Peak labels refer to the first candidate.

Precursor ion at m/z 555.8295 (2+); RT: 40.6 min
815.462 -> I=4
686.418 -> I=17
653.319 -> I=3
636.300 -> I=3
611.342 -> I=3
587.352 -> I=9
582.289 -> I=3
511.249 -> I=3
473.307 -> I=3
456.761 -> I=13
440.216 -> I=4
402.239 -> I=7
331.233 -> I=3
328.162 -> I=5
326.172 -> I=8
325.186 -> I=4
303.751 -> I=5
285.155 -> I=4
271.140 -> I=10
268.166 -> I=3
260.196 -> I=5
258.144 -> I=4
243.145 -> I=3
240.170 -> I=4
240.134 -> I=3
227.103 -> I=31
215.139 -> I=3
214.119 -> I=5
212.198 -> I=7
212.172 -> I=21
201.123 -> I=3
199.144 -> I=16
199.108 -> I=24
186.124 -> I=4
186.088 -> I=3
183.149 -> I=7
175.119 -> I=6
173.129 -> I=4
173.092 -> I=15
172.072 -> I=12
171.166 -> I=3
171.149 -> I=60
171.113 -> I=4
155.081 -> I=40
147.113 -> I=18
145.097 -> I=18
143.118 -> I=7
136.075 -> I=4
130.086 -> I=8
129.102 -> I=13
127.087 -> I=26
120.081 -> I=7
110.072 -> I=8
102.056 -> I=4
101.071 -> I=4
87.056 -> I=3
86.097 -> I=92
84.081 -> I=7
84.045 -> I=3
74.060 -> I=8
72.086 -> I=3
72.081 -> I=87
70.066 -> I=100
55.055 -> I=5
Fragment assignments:
* 147.11 = y1+
* 260.20 = y2+
* 331.23 = y3+
* 473.31 = y5+
* 587.35 = y6+
* 686.42 = y7+
* 815.46 = y8+
* 456.76 = y9++
* 199.14 = b2+
* 129.10 = y1-H2O+
* 130.09 = y1-NH3+
* 171.15 = a2+
* 186.09 = int NA
* 186.12 = int VN-CO
* 199.11 = int PE-CO
* 214.12 = int VN
* 227.10 = int PE
* 285.16 = int VNA
* 326.17 = int VPE
* 328.16 = int NAAA
* 440.22 = int PEVN
* 511.25 = int PEVNA
* 582.29 = int PEVNAA
* 70.07 = imm. P
* 72.08 = imm. V
* 84.05 = imm. E-H2O
* 84.08 = imm. K-NH3
* 86.10 = imm. L/I
* 87.06 = imm. N
* 102.06 = imm. E
Best hit: VVPEVNAAALK
How sure: 98%
Theoretical neutral mass: 1109.6445 Da
Explained intensity: 68%
Bond coverage: 8 of 10
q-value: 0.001
Species: Fructobacillus tropaeoli
Precursor neutral mass: 1109.644 Da
Order not shown by the fragments: none

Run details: The sample originates from Fructobacillus tropaeoli. Sample conditions: strain: CRL 2034; material: cell-free extract; medium: MRSf; time: 24 h growth; extract: size-exclusion chromatography selenium peak fraction, trypsin digest. Proteins were cut into peptides with trypsin. The measurements used Q Exactive HF as the mass spectrometer and HCD for fragmentation.